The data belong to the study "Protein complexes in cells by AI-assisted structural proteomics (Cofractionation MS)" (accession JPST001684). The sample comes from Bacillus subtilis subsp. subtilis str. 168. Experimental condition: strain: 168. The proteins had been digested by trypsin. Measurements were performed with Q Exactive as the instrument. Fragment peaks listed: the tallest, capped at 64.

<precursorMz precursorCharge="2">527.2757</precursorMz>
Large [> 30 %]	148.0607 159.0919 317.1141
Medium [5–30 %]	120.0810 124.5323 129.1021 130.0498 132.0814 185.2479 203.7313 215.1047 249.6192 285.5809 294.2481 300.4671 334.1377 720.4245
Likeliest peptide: KLLSMFWE
Assignment confidence: highly likely, 90%
Chemical formula: C51H76N10O12S
Theoretical neutral mass: 1052.5365 Da
Share of listed intensity explained: 62%
Backbone bonds with an ion: 2 of 7
Protein match: Cell division protein FtsA (ftsA, P28264)
Location: 433-440
Protein's organism: Bacillus subtilis
Fragment ions: immonium F (120.0810), y1-H2O (130.0498), y1 (148.0607), immonium W (159.0919), y2 (334.1377), b6 (720.4245)